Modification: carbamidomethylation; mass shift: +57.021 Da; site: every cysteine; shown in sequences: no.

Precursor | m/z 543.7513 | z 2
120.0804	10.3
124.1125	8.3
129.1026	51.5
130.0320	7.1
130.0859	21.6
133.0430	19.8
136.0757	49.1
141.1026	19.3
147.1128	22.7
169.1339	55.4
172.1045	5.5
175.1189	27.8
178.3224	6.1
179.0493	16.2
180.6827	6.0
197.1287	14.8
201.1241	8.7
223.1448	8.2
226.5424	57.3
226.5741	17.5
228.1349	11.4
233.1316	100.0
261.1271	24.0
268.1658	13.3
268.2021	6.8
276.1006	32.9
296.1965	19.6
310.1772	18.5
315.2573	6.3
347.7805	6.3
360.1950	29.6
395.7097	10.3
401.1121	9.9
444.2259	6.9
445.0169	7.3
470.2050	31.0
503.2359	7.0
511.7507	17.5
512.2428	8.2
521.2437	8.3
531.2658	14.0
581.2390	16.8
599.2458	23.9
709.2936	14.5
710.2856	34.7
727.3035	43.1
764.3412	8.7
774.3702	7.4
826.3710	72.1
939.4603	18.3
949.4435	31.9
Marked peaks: 129.1026 is y1-H2O | 130.0859 is y1-NH3 | 133.0430 is immonium C(cam) | 136.0757 is immonium Y | 147.1128 is y1 | 197.1287 is b2-CH4SO | 228.1349 is int(VQ) | 233.1316 is a2 | 261.1271 is b2 | 296.1965 is b3-CH4SO | 310.1772 is y2 | 360.1950 is b3 | 470.2050 is y3 | 511.7507 is precursor-CH4SO 2+ | 581.2390 is y4-H2O | 599.2458 is y4 | 709.2936 is y5-H2O | 710.2856 is y5-NH3 | 727.3035 is y5 | 826.3710 is y6 | 939.4603 is y7
Sequence: M(ox)LVQECYK
Probability: 99%
Also possible: none found
Modified residues: oxidation on M1
Monoisotopic mass: 1085.4886 Da
Precursor mass error: -0.5 ppm
From protein: Short-chain dehydrogenase (CBS1_04920, A0AAE5XAP9)
Taxon: Fervidobacterium changbaicum
Specificity: one end was not made by the enzyme
Stretches of unproven order: none

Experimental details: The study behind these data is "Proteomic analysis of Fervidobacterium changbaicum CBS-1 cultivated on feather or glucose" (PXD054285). The sample was obtained from Fervidobacterium changbaicum. The sample: strain: CBS-1; genome: CP026721. Enzyme: trypsin. Instrument | Orbitrap Exploris 480.